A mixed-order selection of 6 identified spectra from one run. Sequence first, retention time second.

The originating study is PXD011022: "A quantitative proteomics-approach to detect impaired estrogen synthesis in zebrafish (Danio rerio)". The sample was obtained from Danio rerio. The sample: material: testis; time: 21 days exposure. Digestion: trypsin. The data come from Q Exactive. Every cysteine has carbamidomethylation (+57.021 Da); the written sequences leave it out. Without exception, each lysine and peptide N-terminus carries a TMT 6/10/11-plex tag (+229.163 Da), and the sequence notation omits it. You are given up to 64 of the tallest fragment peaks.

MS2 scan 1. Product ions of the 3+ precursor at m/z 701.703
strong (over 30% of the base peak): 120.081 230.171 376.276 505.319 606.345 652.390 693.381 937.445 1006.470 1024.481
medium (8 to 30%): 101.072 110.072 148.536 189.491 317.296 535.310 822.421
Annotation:
Imm-Q 101.072
Imm-F 120.081
intact tag 230.171
y1 376.276
y2 505.319
b3 535.310
b4 606.345
y3 652.390
b5 693.381
b6 822.421
b7 937.445
b8-H2O 1006.470
b8 1024.481
Candidates, best first:
1) AFSASEDSLQSVFEK (99%)
tR = 76.5 min

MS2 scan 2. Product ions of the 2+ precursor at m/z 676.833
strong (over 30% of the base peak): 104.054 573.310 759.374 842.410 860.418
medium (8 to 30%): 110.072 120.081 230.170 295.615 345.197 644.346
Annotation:
Imm-M 104.054
intact tag 230.170
b1 345.197
b3 573.310
b4 644.346
b5 759.374
b6-H2O 842.410
b6 860.418
Candidates, best first:
1) DLDADTVMML (99%)
tR = 90.9 min

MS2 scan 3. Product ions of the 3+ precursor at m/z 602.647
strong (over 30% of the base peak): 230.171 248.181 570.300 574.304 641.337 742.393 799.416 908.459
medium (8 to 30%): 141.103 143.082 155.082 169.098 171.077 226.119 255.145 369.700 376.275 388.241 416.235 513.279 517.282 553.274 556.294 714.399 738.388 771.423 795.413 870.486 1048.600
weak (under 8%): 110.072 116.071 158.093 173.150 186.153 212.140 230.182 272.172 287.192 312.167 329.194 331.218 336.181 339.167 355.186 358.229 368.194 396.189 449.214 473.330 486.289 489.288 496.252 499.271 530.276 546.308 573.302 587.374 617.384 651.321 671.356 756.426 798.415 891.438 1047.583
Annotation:
PA-CO internal 141.103
P(+15.99)G-CO internal 143.082
GP internal 155.082
y1-NH3 158.093
PA internal 169.098
P(+15.99)G internal 171.077
GPA internal 226.119
intact tag 230.171
y2-NH3 255.145
y2 272.172
b1 287.192
y3-NH3 312.167
y3 329.194
P(+15.99)GPA internal 339.167
y8^2 369.700
a2 388.241
P(+15.99)GPAG internal 396.189
b2 416.235
a3 489.288
y5-NH3 496.252
b3-H2O 499.271
y5 513.279
b3 517.282
a4 546.308
y6-NH3 553.274
b4-H2O 556.294
y6 570.300
b4 574.304
y7 641.337
b5 671.356
a6 714.399
y8 738.388
b6 742.393
a7 771.423
y9 795.413
b7 799.416
y10-NH3 891.438
y10 908.459
Candidates, best first:
1) GETGPAGVP(+15.99)GPAGPSGPR (90%)
tR = 7.7 min

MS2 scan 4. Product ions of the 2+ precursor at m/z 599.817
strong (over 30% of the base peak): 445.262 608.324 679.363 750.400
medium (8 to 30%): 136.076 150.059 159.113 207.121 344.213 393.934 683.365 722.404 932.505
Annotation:
Imm-Y 136.076
y1 150.059
b1 344.213
b2 445.262
b3 608.324
b4 679.363
a5 722.404
b5 750.400
b7-H2O 932.505
Candidates, best first:
1) NTYAALSVM (99%)
tR = 53.2 min

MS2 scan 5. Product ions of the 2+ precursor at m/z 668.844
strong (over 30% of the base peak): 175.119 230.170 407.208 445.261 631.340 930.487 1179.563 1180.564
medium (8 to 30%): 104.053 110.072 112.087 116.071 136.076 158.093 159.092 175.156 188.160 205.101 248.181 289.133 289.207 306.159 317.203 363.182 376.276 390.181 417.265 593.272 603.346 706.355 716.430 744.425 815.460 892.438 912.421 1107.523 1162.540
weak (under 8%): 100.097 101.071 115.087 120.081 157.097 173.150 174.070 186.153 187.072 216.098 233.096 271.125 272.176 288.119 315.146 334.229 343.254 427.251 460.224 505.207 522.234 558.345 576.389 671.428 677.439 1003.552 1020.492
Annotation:
Imm-Q 101.071
Imm-M 104.053
Imm-R-NH3 112.087
y1-NH3 158.093
Imm-W 159.092
y1 175.119
AD internal 187.072
TM-CO internal 205.101
intact tag 230.170
TM internal 233.096
ADT internal 288.119
y2-NH3 289.133
a1 289.207
y2 306.159
QW internal 315.146
b1 317.203
y3-NH3 390.181
y3 407.208
a2 417.265
b2-H2O 427.251
b2 445.261
y4-NH3 505.207
y4 522.234
y5 593.272
a3 603.346
b3 631.340
y6 706.355
a4 716.430
b4 744.425
b5 815.460
y7 892.438
b6 930.487
y8 1020.492
Candidates, best first:
1) SQWIADTMR (99%)
tR = 35.8 min

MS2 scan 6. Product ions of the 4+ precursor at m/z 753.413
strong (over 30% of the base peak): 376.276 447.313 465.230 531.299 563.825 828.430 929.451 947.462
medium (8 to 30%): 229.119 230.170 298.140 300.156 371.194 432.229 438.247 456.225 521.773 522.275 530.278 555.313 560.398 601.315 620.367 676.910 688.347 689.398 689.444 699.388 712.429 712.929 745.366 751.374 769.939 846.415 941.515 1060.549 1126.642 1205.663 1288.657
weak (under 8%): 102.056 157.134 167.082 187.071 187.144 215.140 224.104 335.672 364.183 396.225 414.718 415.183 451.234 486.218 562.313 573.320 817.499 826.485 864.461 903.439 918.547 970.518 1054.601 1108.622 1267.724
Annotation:
Imm-E 102.056
DA internal 187.071
TL-CO internal 187.144
TL internal 215.140
LD internal 229.119
intact tag 230.170
LDA internal 300.156
ALDA internal 371.194
y1 376.276
DALD internal 415.183
PPSR internal 438.247
b3 530.278
y8-NH3^2 555.313
y8^2 563.825
a4 573.320
b4 601.315
y9^2 620.367
y10^2 676.910
b5 688.347
y4 689.398
y11^2 712.429
y11^2 iso1 712.929
b6 745.366
y12^2 769.939
y13^2 826.485
b7 846.415
b8-H2O 929.451
b8 947.462
b9 1060.549
y8 1126.642
y21^2 1205.663
b11 1288.657
Candidates, best first:
1) EGNASGTTLLDALDAILPPSRPTDK (99%)
tR = 118.2 min